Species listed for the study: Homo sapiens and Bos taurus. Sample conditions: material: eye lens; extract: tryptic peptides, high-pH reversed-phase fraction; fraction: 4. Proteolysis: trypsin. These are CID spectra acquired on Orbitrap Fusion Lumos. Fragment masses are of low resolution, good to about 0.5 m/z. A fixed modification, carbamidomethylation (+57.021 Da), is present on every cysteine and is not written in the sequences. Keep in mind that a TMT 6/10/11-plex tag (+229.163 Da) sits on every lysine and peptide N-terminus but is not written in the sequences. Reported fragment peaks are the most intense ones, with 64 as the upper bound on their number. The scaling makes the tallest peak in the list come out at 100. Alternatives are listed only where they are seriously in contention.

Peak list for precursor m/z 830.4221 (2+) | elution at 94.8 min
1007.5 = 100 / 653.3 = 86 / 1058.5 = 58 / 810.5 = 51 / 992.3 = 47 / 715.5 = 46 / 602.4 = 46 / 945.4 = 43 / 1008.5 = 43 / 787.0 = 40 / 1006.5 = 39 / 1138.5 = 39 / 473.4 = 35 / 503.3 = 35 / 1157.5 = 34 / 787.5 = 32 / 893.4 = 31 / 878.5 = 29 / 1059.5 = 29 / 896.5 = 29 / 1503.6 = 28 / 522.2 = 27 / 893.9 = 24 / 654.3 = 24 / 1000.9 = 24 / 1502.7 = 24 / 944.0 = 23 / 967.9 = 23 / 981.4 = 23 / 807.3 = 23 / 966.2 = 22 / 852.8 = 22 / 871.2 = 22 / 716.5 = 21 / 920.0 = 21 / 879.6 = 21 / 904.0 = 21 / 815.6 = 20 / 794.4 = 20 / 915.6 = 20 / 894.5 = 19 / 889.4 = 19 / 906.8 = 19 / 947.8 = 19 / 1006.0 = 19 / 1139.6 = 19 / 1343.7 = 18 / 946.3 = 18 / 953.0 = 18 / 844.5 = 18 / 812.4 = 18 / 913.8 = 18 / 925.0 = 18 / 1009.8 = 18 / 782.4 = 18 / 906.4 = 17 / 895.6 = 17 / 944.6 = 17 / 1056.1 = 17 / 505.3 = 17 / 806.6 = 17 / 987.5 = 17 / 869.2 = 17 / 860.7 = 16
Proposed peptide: SWVLYEMPSYR - high / SWVIYEMPSYR - very low
Mods: only the fixed ones; Precursor mass error: -2.0 ppm; Matched intensity: 44%; Bonds covered: 7 of 10; Precursor neutral mass: 1658.830 Da; Order taken from the database: P8-R11
Fragment assignments (best match):
473.4  y7++
503.3  b2
505.3  y4-NH3
522.2  y4
602.4  b3
653.3  y5
654.3  y5 13C
715.5  b4
716.5  b4 13C
782.4  y6
878.5  b5
879.6  b5 13C
945.4  y7
946.3  y7 13C
1007.5  b6
1008.5  b6 13C
1058.5  y8
1059.5  y8 13C
1138.5  b7
1157.5  y9
1343.7  y10